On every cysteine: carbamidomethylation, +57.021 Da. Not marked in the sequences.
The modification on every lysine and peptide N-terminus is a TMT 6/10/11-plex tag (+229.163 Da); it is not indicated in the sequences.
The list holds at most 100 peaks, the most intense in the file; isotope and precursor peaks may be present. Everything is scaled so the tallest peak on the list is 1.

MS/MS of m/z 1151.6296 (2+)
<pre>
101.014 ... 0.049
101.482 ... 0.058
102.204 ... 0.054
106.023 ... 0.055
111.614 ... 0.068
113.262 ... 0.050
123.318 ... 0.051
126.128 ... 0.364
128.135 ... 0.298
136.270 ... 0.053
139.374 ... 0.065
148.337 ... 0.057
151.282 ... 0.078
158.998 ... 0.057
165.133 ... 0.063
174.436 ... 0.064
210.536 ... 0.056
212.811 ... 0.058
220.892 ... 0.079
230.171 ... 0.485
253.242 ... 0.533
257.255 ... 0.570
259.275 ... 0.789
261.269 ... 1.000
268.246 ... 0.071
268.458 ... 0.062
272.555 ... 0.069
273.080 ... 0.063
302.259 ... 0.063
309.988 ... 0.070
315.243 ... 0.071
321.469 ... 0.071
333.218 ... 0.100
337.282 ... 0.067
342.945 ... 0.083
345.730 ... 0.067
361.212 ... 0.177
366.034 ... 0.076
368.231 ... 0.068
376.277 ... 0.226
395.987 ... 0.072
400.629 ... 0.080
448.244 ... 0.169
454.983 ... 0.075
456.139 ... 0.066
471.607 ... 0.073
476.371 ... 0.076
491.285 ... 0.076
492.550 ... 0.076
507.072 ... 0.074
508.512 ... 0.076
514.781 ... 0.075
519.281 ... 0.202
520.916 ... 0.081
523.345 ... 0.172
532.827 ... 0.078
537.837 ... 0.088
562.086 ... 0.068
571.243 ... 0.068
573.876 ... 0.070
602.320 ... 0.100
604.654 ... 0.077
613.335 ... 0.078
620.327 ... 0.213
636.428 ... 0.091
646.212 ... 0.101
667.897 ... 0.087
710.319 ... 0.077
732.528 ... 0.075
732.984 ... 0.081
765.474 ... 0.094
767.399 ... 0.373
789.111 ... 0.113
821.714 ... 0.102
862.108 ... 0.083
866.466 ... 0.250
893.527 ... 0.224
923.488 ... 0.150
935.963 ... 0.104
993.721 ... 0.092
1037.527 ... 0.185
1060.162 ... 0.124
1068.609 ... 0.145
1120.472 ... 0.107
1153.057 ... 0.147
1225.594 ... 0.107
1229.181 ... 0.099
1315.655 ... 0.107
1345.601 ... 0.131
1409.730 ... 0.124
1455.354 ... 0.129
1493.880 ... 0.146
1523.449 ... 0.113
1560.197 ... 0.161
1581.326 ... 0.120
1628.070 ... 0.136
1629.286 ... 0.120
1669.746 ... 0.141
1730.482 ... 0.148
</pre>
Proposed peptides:
1. MSATFVGNSTAIQELFK	99%
PTMs: only the fixed ones
Molecular formula: C98[13C]8H170N22[15N]2O30S
Matched intensity: 31%
From protein: Tubulin beta chain (MGAL_10B062754, A0A8B6FS13)
Position in protein: 363-379
Species: Mytilus galloprovincialis
Order not shown by the fragments: S9-T10, A11-I12
Peak labels:
* 230.171 = cleaved tag
* 767.399 = b5
* 126.128 = reporter ion
* 128.135 = reporter ion
* 866.466 = b6
* 376.277 = y1
* 893.527 = y5
* 620.327 = b4
* 519.281 = b3
* 1037.527 = b8
* 361.212 = b1
* 523.345 = y2
* 448.244 = b2
* 923.488 = b7
* 1409.730 = b12
* 1225.594 = b10
* 333.218 = a1
* 602.320 = b4-H2O
* 765.474 = y4
* 636.428 = y3
* 491.285 = a3

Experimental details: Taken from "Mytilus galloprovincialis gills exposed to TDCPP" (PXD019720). Origin (species): Mytilus galloprovincialis. The sample: run type: fraction series; material: gills; mixed conditions: control, solvent control (acetone) and TDCPP 10 µg/L at 7 and 28 days; extract: high pH reversed-phase peptide fraction; fraction: fraction 7. The digest was prepared with trypsin. The spectra were recorded on LTQ Orbitrap Elite.